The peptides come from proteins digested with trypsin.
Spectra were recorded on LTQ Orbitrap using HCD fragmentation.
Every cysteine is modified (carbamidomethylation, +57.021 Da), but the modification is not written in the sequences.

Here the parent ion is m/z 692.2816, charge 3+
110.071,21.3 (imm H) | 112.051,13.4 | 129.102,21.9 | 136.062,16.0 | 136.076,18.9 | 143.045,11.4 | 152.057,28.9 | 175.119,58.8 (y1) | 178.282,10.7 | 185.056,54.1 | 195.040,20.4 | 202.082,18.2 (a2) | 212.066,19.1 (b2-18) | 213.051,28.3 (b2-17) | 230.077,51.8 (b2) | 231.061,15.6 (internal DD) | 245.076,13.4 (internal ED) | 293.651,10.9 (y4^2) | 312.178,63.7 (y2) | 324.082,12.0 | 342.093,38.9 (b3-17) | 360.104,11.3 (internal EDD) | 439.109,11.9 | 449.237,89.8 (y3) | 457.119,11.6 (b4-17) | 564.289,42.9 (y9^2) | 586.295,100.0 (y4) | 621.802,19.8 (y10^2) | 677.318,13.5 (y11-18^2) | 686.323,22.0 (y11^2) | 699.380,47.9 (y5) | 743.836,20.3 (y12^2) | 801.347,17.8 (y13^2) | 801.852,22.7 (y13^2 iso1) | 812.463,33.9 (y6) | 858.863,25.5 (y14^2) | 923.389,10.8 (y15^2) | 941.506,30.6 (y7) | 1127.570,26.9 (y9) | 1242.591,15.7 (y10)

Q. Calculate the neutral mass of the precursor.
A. Using (m/z − 1.00728) × 3, the mass is 2073.823 Da.

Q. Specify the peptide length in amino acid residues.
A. Residues: 17.

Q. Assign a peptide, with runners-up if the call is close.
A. DNEDDDEDGEELLHHHR
Confidence: 0.99
Runners-up: none found

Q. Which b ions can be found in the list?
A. b2.

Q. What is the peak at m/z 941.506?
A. That peak, m/z 941.506, is y7: the last 7 residues (ELLHHHR), charge 1+.

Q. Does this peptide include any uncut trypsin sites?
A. Zero.